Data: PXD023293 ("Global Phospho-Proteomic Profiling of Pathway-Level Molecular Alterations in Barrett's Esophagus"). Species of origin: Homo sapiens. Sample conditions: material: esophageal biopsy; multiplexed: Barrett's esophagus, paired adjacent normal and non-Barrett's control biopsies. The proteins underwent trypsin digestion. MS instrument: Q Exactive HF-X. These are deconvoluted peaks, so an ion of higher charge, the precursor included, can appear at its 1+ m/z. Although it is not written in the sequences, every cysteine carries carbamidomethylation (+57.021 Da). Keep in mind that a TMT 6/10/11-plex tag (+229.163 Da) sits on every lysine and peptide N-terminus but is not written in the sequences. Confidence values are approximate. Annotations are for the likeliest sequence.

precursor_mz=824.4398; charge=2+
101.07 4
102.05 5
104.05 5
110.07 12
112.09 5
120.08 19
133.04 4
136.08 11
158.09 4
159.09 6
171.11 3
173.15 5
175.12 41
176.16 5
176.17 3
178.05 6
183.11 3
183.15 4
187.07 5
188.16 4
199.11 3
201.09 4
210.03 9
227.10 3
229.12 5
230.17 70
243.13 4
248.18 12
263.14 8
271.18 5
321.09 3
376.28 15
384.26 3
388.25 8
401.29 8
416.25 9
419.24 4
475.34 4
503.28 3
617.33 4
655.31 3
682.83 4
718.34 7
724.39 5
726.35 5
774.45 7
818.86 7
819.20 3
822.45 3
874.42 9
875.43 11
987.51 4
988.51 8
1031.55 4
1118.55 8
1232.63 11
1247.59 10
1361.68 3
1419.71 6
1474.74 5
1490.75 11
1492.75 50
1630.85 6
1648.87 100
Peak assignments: y1+ +R (175.12), y3+ +LI (401.29), y6+ +LME (774.45), y9+ +AGE (1031.55), y11+ +SN (1232.63), b1+ +W (416.25), b2+ +S (503.28), b3+ +N (617.33), b6+ +AGE (874.42), b7+ +L (987.51), b8+ +M (1118.55), b9+ +E (1247.59), y1-NH3+ (158.09), y2-NH3+ (271.18), y3-NH3+ (384.26), a1+ (388.25), imm. E (102.05), imm. M (104.05), imm. R-NH3 (112.09), imm. W (159.09), tag ion (230.17)
First choice: WSNAGELMELIR
Confidence: very strong, 99%
Modified residues: only the fixed ones
Elemental formula: C70[13C]4H119N18[15N]O21S
Mass error: -0.2 ppm
Intensity explained: 37%
Bond coverage: 8 of 11
From protein: Translation initiation factor eIF2B subunit beta (EIF2B2, P49770)
Neutral mass: 1646.865 Da